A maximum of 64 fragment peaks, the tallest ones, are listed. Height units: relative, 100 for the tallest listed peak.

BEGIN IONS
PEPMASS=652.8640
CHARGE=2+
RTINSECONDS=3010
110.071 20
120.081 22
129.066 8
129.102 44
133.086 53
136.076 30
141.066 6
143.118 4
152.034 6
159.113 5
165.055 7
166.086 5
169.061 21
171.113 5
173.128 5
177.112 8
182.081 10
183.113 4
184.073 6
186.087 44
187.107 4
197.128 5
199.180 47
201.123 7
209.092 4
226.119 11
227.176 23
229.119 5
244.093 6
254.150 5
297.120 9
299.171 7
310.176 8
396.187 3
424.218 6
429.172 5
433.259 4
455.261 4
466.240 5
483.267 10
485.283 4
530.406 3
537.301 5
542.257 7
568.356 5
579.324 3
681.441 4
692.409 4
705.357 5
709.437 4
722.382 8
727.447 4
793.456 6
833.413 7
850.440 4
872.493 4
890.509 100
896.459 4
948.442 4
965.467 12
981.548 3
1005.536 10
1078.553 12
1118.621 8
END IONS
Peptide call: ILLDQGQLNKY
Assignment confidence: 0.99
Mods: none | Share of listed intensity explained: 25% | Species: Homo sapiens | Neutral mass: 1303.713 Da | Stretches of unproven order: G6-Q7
Peak annotations:
a2: 199.18
immonium Y: 136.08
b2: 227.18
y8: 965.47
y9: 1078.55
y1: 182.08
y6: 722.38
y2: 310.18
y7-NH3: 833.41
y3: 424.22
internal-DQGQ: 429.17
y4: 537.30
y6-NH3: 705.36
y8-NH3: 948.44
y7: 850.44
Looks chimeric with: GQLDPTQRILY/2 at m/z 652.35, with b2 186.09, b3 299.17, y5 692.41, y6 793.46, y7 890.51, b8 896.46, y8 1005.54, y9 1118.62

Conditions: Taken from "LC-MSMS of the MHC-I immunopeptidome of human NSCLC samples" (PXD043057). Sample origin: Homo sapiens. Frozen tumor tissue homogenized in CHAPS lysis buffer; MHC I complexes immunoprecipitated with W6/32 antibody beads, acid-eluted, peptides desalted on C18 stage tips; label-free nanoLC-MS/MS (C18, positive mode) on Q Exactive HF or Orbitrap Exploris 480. The sample: material: lung tumor tissue; clinical group: non-small cell lung carcinoma; extract: MHC class I immunoprecipitation (W6/32), eluted peptides. Enzyme: none (no digestion step).